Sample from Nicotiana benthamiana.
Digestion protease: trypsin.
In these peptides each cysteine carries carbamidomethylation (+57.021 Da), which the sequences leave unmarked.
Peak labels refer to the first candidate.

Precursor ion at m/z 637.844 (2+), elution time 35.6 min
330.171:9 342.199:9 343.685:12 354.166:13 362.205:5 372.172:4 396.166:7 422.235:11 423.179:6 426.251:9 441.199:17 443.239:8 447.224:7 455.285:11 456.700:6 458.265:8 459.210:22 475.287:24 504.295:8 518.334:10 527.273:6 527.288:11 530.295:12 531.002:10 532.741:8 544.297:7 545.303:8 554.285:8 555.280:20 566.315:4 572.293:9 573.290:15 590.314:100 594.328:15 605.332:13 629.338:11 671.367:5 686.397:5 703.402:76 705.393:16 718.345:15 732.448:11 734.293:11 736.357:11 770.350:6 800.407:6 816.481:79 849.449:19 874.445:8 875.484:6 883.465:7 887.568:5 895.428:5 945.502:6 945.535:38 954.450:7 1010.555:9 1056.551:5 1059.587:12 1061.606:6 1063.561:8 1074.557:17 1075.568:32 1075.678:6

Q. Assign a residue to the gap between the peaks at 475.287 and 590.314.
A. The distance between the peaks is 115.027, which fits the residue mass of aspartate (D), 115.027.

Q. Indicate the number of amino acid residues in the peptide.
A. 11 residues in total.

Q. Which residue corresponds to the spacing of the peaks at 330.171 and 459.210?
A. gap=129.039; residue=glutamate (E); residue mass=129.043

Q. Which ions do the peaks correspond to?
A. 362.205 is y3 +SQK, 475.287 is y4 +L, 590.314 is y5 +D, 703.402 is y6 +I, 816.481 is y7 +L, 945.535 is y8 +E, 1074.557 is y9 +E, 594.328 is y10^2+ +L, 330.171 is b3 +SLE, 459.210 is b4 +E, 572.293 is b5 +L, 800.407 is b7 +ID, 458.265 is y4-NH3, 573.290 is y5-NH3, 343.685 is y6-NH3^2+, 1056.551 is y9-H2O, 441.199 is b4-H2O, 554.285 is b5-H2O, 544.297 is a5, 629.338 is prec-NH3^2+, 455.285 is int(LIDL)

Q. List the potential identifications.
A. SLEELIDLSQK
Estimated confidence: very strong, 99%
Lower-ranked matches: none

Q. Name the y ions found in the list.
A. y3, y4, y5, y6, y7, y8, y9 and y10.

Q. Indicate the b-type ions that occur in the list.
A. b3, b4, b5 and b7.